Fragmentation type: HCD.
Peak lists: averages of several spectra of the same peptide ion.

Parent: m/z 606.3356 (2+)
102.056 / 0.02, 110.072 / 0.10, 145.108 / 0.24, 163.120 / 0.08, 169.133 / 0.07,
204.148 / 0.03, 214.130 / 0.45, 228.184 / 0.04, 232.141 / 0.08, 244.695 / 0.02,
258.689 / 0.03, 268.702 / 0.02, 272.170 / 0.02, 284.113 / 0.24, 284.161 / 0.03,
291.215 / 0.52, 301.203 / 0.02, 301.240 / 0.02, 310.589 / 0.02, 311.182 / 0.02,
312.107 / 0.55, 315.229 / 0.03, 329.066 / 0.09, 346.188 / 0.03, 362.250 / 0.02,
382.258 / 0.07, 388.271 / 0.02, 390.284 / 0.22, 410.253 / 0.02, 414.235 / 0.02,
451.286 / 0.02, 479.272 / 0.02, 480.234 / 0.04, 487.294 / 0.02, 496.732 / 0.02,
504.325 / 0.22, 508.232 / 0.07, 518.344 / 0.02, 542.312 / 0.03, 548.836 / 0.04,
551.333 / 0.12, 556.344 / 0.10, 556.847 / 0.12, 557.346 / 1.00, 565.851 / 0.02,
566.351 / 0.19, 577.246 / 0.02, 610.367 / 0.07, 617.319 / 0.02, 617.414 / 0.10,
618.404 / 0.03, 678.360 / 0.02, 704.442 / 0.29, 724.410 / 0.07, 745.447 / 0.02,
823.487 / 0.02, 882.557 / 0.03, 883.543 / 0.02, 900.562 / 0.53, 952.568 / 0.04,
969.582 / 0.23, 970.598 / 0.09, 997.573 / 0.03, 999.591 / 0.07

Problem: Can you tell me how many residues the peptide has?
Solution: It has 8 residues.

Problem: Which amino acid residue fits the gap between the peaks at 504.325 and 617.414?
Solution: Here the gap is 113.089, a match for leucine or isoleucine (L/I) with its residue mass of 113.084.

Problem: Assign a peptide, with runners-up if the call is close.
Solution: (itraq4)-S(ph)PVSINVK(itraq4)
Confidence: confident

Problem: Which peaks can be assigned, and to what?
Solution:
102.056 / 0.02 n/a, 110.072 / 0.10 n/a, 145.108 / 0.24 cleaved tag, 163.120 / 0.08 n/a, 169.133 / 0.07 n/a,
204.148 / 0.03 n/a, 214.130 / 0.45 n/a, 228.184 / 0.04 n/a, 232.141 / 0.08 n/a, 244.695 / 0.02 n/a,
258.689 / 0.03 n/a, 268.702 / 0.02 n/a, 272.170 / 0.02 n/a, 284.113 / 0.24 a1, 284.161 / 0.03 internal PVS,
291.215 / 0.52 y1, 301.203 / 0.02 n/a, 301.240 / 0.02 n/a, 310.589 / 0.02 n/a, 311.182 / 0.02 b2-H3PO4,
312.107 / 0.55 b1, 315.229 / 0.03 n/a, 329.066 / 0.09 n/a, 346.188 / 0.03 n/a, 362.250 / 0.02 n/a,
382.258 / 0.07 n/a, 388.271 / 0.02 n/a, 390.284 / 0.22 y2, 410.253 / 0.02 b3-H3PO4, 414.235 / 0.02 internal VSIN,
451.286 / 0.02 n/a, 479.272 / 0.02 n/a, 480.234 / 0.04 a3, 487.294 / 0.02 y3-NH3, 496.732 / 0.02 n/a,
504.325 / 0.22 y3, 508.232 / 0.07 b3, 518.344 / 0.02 n/a, 542.312 / 0.03 n/a, 548.836 / 0.04 n/a,
551.333 / 0.12 n/a, 556.344 / 0.10 n/a, 556.847 / 0.12 n/a, 557.346 / 1.00 precursor-H3PO4++, 565.851 / 0.02 n/a,
566.351 / 0.19 n/a, 577.246 / 0.02 b4-H2O, 610.367 / 0.07 b5-H3PO4, 617.319 / 0.02 n/a, 617.414 / 0.10 y4,
618.404 / 0.03 n/a, 678.360 / 0.02 n/a, 704.442 / 0.29 y5, 724.410 / 0.07 b6-H3PO4, 745.447 / 0.02 n/a,
823.487 / 0.02 b7-H3PO4, 882.557 / 0.03 y7-H2O, 883.543 / 0.02 y7-NH3, 900.562 / 0.53 y7, 952.568 / 0.04 n/a,
969.582 / 0.23 n/a, 970.598 / 0.09 n/a, 997.573 / 0.03 n/a, 999.591 / 0.07 n/a

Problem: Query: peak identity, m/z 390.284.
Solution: The ion y2 gives the peak at m/z 390.284; it corresponds to the last 2 residues (VK), charge 1+.

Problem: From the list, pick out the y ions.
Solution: y1, y2, y3, y4, y5 and y7.